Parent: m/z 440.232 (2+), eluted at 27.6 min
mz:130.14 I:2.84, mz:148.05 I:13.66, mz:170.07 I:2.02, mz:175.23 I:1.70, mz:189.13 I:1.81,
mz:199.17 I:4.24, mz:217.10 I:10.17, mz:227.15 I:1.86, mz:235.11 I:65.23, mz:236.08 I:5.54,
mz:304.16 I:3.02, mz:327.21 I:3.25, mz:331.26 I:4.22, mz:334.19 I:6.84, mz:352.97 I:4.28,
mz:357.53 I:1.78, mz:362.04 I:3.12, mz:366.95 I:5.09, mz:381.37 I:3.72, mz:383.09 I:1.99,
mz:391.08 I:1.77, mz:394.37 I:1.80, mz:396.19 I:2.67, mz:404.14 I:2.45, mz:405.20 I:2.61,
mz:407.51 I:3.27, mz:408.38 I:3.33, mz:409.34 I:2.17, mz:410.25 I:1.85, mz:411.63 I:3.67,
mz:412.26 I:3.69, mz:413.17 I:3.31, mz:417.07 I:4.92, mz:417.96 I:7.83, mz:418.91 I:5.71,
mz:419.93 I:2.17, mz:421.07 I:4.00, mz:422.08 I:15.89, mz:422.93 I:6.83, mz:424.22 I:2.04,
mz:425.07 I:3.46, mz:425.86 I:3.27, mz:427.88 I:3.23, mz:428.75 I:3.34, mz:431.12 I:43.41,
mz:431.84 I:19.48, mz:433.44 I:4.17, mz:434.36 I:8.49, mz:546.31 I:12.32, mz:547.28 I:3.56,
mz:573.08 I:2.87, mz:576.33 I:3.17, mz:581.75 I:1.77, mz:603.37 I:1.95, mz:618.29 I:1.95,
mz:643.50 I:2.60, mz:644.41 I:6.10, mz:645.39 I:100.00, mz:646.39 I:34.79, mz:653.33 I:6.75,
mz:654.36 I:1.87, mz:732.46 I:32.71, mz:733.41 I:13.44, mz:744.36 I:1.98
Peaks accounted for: b5 = 645.39, y2 = 235.11, prec-18^2 = 431.12, b5+i = 646.39, y6 = 732.46, y1 = 148.05, y6+i = 733.41, b4 = 546.31, y2-18 = 217.10, y3 = 334.19, b4+i = 547.28, y5 = 576.33, b2 = 304.16, y1-18 = 130.14, a3 = 405.20
Best match: FRELVSE (highly likely, 90%)
PTMs: none
Backbone bonds with an ion: 5 of 6
Measured neutral mass: 878.449 Da
Cleavage: one end was not made by the enzyme

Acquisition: Sample conditions: run type: standard; material: synthetic tryptic peptide pool. Fragmentation was carried out by CID, with Orbitrap Fusion ETD as the instrument. Fragment m/z values are accurate only to about 0.5. The peptides are synthetic standards.